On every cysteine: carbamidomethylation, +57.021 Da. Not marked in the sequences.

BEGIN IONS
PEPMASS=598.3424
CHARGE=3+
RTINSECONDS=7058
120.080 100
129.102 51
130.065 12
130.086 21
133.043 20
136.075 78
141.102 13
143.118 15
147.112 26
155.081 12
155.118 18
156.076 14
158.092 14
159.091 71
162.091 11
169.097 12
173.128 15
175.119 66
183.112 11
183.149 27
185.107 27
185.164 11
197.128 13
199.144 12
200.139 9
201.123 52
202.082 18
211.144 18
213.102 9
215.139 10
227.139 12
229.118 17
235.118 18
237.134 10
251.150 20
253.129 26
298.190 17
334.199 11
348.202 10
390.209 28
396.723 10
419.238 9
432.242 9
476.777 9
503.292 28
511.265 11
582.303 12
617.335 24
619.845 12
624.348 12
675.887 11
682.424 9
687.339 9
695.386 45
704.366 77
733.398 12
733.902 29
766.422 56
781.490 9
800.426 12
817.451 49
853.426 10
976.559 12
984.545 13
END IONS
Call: APLHYLAPLLSNLSQR
Assignment confidence: 99%
Modifications: none; Molecular formula: C82H133N23O22; Error: +3.2 ppm; Backbone bonds with an ion: 12 of 15; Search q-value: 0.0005; Protein: Protein HGH1 homolog (HGH1, Q9BTY7); Protein positions: 171-186; Protein's organism: Homo sapiens; Order not fixed by the main ion series: A1-P2, L3-H4, S14-Q15
Explained peaks: 136.08 [Imm-Y] | 141.10 [a2] | 158.09 [y1-NH3] | 169.10 [b2] | 175.12 [y1] | 348.20 [internal-PLH] | 390.21 [y3] | 419.24 [b4] | 432.24 [b8(2+)] | 503.29 [y4] | 511.27 [internal-PLHY] | 582.30 [b5] | 617.34 [y5] | 624.35 [internal-PLHYL] | 687.34 [y6-NH3] | 695.39 [b6] | 704.37 [y6] | 766.42 [b7] | 800.43 [y7-NH3] | 817.45 [y7] | 976.56 [b9]

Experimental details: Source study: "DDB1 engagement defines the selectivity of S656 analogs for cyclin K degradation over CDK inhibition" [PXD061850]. Sample origin: Homo sapiens. The sample: strain: OCI-AML5; material: cells. The proteins underwent trypsin digestion. Spectra were recorded on Q Exactive HF using HCD fragmentation.